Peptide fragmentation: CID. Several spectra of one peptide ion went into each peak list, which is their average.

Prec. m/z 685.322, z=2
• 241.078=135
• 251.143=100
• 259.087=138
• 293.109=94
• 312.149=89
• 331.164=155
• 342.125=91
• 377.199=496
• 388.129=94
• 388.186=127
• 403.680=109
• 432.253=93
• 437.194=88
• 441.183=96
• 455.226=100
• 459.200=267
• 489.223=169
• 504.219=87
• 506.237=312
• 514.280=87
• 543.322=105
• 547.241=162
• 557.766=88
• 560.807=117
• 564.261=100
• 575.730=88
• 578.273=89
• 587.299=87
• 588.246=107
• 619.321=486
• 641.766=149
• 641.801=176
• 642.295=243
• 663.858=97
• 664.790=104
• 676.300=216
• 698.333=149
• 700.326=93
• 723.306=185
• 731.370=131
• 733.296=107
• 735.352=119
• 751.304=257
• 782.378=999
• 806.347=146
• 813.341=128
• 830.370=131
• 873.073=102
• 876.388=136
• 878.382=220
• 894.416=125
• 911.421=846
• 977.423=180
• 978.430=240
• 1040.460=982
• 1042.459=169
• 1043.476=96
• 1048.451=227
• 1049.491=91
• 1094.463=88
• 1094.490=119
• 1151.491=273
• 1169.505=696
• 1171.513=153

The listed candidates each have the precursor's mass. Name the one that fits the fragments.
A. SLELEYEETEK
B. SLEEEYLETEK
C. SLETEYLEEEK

B, SLEEEYLETEK. b and y ions matched: 7 for A, 12 for B and 5 for C.

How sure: 99%
Peak labels: 782.378: y_6, 1040.460: y_8, 911.421: y_7, 1169.505: y_9, 377.199: y_3, 619.321: y_5, 506.237: y_4, 1151.491: y_9-H2O, 459.200: b_4, 751.304: b_6, 642.295: y_10(2+) 13C, 676.300: parent-H2O(2+), 723.306: a_6, 641.801: y_10(2+), 259.087: int EE, 241.078: int EE-H2O, 1094.490: b_9, 588.246: b_5, 733.296: b_6-H2O, 441.183: b_4-H2O, 293.109: int EY, 388.129: int EEE, 312.149: b_3-H2O